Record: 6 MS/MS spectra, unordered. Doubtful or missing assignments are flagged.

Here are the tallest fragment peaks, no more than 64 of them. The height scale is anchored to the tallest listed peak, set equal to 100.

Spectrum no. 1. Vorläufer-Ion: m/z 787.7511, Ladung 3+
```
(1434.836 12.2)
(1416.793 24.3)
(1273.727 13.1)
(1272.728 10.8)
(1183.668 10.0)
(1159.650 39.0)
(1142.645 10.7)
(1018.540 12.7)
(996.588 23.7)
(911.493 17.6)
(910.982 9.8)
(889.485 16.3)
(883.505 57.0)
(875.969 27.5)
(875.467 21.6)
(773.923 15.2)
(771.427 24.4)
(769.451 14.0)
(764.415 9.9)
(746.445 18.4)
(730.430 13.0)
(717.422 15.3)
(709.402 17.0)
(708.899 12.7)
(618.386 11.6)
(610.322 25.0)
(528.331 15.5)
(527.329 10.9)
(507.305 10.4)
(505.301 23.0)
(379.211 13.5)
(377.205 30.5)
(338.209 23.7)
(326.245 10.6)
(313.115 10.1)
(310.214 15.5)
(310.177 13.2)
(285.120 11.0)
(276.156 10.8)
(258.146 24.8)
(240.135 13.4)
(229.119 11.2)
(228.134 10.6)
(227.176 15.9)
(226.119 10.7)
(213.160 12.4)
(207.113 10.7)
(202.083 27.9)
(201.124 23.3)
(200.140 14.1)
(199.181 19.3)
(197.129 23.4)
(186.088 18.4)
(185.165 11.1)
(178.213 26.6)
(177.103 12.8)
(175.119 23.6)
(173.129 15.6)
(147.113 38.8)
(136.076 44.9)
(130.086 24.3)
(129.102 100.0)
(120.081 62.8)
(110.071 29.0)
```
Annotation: -
Leading candidate: none found

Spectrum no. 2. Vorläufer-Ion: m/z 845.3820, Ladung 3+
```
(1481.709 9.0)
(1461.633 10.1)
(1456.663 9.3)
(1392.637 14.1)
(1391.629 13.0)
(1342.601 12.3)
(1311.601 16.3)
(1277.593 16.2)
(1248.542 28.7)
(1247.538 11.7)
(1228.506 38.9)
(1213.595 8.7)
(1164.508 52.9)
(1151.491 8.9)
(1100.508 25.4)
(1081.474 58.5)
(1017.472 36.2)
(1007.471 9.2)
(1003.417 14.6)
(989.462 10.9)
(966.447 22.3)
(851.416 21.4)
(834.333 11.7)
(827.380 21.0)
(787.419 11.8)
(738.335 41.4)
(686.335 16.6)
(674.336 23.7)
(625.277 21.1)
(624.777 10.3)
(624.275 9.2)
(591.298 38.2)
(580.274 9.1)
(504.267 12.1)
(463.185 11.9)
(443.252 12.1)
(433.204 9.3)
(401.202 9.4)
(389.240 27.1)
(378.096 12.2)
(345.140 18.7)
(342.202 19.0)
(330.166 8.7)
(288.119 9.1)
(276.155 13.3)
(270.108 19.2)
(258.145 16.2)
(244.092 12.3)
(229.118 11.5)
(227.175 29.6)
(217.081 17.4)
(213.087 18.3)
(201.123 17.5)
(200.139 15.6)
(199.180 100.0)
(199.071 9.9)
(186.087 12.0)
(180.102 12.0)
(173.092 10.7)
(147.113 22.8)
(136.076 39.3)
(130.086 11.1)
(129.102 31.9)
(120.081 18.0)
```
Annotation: [(147.113, "y1 +K"), (276.155, "y2 +E"), (389.240, "y3 +L"), (504.267, "y4 +D"), (591.298, "y5 +S"), (738.335, "y6 +M[Oxidation]"), (851.416, "y7 +I"), (966.447, "y8 +D"), (1081.474, "y9 +D"), (1228.506, "y10 +M[Oxidation]"), (227.175, "b2 +LI"), (342.202, "b3 +D"), (443.252, "b4 +T"), (686.335, "b7 +AGD"), (1007.471, "b10 +YGT"), (129.102, "y1-H2O"), (130.086, "y1-NH3"), (258.145, "y2-H2O"), (674.336, "y6-CH4SO"), (787.419, "y7-CH4SO"), (1017.472, "y9-CH4SO"), (1164.508, "y10-CH4SO"), (1277.593, "y11-CH4SO"), (1391.629, "y12-CH4SO"), (989.462, "b10-H2O"), (199.180, "a2"), (173.092, "int TA"), (186.087, "int AN"), (199.071, "int DT-H2O"), (201.123, "int ID-CO"), (217.081, "int DT"), (229.118, "int ID"), (244.092, "int AGD"), (270.108, "int DTA-H2O"), (288.119, "int DTA"), (330.166, "int IDT"), (345.140, "int DTAG"), (378.096, "int M[Oxidation]DD"), (401.202, "int IDTA"), (463.185, "int DIM[Oxidation]S"), (136.076, "imm. Y"), (1392.637, "y12-CH4SO+i")]
Leading candidate: LIDTAGDYGTANIM[Oxidation]DDIM[Oxidation]SDLEK selected as M+1
Confidence: 90%
Close rivals: LIDTAGDYGTAN[Deamidated]IM[Oxidation]DDIM[Oxidation]SDLEK (5%)

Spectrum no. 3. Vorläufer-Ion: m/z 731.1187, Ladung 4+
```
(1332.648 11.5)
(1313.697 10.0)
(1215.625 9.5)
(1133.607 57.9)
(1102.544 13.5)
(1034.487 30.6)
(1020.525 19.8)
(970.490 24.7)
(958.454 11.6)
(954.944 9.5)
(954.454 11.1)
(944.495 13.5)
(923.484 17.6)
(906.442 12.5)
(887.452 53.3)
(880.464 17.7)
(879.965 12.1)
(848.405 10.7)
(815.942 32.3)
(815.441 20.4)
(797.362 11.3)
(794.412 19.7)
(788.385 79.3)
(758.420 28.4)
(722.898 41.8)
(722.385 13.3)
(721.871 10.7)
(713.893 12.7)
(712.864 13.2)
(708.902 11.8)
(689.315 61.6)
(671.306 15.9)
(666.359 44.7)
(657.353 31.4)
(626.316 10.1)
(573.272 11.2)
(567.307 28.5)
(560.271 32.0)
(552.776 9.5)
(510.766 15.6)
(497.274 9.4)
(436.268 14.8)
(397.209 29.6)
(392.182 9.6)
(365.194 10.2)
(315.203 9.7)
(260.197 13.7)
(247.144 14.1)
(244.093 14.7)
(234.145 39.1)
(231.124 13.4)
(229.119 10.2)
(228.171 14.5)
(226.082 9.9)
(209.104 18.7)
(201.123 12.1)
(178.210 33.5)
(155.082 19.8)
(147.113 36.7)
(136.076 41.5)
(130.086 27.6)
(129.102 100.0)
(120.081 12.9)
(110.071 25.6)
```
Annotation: [(147.113, "y1 +K"), (234.145, "y2 +S"), (397.209, "y3 +Y"), (560.271, "y4 +Y"), (689.315, "y5 +E"), (788.385, "y6 +V"), (887.452, "y7 +V"), (1034.487, "y8 +M[Oxidation]"), (228.171, "b2 +VK"), (436.268, "b4 +HA"), (1020.525, "b9"), (510.766, "b9(2+)"), (1133.607, "b10 +I"), (567.307, "b10(2+)"), (666.359, "b12(2+) +PT"), (722.898, "b13(2+) +L"), (758.420, "b14(2+) +A"), (815.441, "b15(2+) +N"), (879.965, "b16(2+) +E"), (129.102, "y1-H2O"), (130.086, "y1-NH3"), (671.306, "y5-H2O"), (970.490, "y8-CH4SO"), (1313.697, "b12-H2O"), (657.353, "b12-H2O(2+)"), (713.893, "b13-H2O(2+)"), (201.123, "int VE-CO"), (209.104, "int HA"), (226.082, "int NE-H2O"), (229.119, "int VE"), (244.093, "int NE"), (392.182, "int VEY"), (497.274, "int PTLAN"), (626.316, "int PTLANE"), (110.071, "imm. H"), (136.076, "imm. Y"), (815.942, "b15(2+)+i"), (880.464, "b16(2+)+i")]
Leading candidate: VKHAPSRDEIPTLANEQM[Oxidation]VVEYYSK selected as M+1
Confidence: 90%
Close rivals: VKHAPSRDEIPTLAN[Deamidated]EQM[Oxidation]VVEYYSK (5%)

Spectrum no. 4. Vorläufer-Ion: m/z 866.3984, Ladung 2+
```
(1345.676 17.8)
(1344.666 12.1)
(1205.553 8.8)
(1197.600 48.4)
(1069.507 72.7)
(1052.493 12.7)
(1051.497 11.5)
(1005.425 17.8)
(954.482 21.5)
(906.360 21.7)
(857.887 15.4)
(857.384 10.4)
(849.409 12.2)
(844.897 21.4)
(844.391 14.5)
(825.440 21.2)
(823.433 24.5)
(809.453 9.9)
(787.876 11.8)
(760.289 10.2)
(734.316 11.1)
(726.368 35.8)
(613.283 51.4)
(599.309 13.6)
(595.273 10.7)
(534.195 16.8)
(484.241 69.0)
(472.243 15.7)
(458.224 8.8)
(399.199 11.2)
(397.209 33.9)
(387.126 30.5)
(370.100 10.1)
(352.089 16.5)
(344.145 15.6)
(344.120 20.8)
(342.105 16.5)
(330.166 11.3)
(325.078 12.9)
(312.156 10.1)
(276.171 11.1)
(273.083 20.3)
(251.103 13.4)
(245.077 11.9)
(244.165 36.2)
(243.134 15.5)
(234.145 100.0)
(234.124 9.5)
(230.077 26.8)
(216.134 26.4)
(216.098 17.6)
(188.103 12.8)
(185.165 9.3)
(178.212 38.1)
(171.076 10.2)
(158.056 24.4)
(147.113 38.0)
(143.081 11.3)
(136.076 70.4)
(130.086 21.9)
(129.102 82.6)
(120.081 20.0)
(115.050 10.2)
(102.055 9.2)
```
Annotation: [(147.113, "y1 +K"), (234.145, "y2 +S"), (397.209, "y3 +Y"), (484.241, "y4 +S"), (613.283, "y5 +E"), (726.368, "y6 +I"), (825.440, "y7 +V"), (954.482, "y8 +E"), (1069.507, "y9 +D"), (1197.600, "y10 +K"), (599.309, "y10(2+)"), (1344.666, "y11 +F"), (906.360, "b7"), (1005.425, "b8 +V"), (129.102, "y1-H2O"), (130.086, "y1-NH3"), (216.134, "y2-H2O"), (595.273, "y5-H2O"), (1051.497, "y9-H2O"), (1052.493, "y9-NH3"), (760.289, "b6-NH3"), (245.077, "a2"), (857.384, "p-NH3(2+)"), (230.077, "int DN"), (243.134, "int IE"), (251.103, "int SY"), (276.171, "int FK"), (312.156, "int IES-H2O"), (330.166, "int IES"), (344.145, "int DEV"), (472.243, "int KDEV"), (102.055, "imm. E"), (120.081, "imm. F"), (136.076, "imm. Y"), (857.887, "p-NH3(2+)+i"), (1345.676, "y11+i")]
Leading candidate: [Acetyl]-N[Deamidated]DNFKDEVIESYSK selected as M+1
Confidence: 75%
Close rivals: [Acetyl]-NDN[Deamidated]FKDEVIESYSK selected as M+1 (20%)

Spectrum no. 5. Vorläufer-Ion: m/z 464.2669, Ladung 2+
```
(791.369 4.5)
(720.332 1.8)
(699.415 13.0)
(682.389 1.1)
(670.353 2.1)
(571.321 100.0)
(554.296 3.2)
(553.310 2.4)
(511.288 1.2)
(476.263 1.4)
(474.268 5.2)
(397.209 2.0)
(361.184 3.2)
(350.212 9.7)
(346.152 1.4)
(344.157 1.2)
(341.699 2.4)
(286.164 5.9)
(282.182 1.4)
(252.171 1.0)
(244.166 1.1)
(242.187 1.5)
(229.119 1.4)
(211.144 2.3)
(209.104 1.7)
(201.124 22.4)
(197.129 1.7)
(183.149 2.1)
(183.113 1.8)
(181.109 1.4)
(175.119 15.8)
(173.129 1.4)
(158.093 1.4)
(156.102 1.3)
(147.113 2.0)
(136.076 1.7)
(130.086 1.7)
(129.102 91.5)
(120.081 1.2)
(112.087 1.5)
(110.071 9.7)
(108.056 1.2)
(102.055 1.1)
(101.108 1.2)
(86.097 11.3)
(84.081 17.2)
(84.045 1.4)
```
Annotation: [(175.119, "y1 +R"), (361.184, "y3 +AD"), (474.268, "y4 +L"), (571.321, "y5 +P"), (286.164, "y5(2+)"), (699.415, "y6 +K"), (350.212, "y6(2+)"), (229.119, "b2 +N[Deamidated]I"), (158.093, "y1-NH3"), (344.157, "y3-NH3"), (553.310, "y5-H2O"), (554.296, "y5-NH3"), (682.389, "y6-NH3"), (341.699, "y6-NH3(2+)"), (201.124, "a2"), (183.149, "int PL-CO"), (211.144, "int PL"), (242.187, "int IK"), (282.182, "int PLA"), (397.209, "int PLAD"), (84.081, "imm. K-NH3"), (86.097, "imm. L/I"), (101.108, "imm. K"), (112.087, "imm. R-NH3")]
Leading candidate: N[Deamidated]IKPLADR
Confidence: 99%

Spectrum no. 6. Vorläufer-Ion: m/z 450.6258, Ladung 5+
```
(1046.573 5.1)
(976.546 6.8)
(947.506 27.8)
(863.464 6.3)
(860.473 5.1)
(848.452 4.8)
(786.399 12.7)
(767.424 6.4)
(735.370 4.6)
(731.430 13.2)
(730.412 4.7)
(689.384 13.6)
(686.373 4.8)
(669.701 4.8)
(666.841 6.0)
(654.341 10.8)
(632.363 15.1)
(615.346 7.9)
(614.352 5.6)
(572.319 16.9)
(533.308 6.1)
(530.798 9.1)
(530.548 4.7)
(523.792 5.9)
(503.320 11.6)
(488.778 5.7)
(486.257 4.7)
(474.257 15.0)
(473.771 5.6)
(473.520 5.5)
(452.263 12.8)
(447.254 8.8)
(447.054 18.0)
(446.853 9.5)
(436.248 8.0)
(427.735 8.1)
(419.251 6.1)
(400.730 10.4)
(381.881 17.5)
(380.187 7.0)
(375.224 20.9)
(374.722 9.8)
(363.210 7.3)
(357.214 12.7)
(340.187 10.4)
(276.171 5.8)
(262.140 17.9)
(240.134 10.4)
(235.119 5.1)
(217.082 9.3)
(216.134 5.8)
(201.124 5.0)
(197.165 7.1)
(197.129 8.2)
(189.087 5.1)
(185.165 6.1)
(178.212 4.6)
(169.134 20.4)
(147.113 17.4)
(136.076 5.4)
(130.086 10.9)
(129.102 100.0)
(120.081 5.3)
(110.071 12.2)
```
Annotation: -
Leading candidate: no peptide assigned

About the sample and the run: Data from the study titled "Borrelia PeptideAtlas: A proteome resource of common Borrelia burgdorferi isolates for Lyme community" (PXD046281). Organism: Borreliella burgdorferi. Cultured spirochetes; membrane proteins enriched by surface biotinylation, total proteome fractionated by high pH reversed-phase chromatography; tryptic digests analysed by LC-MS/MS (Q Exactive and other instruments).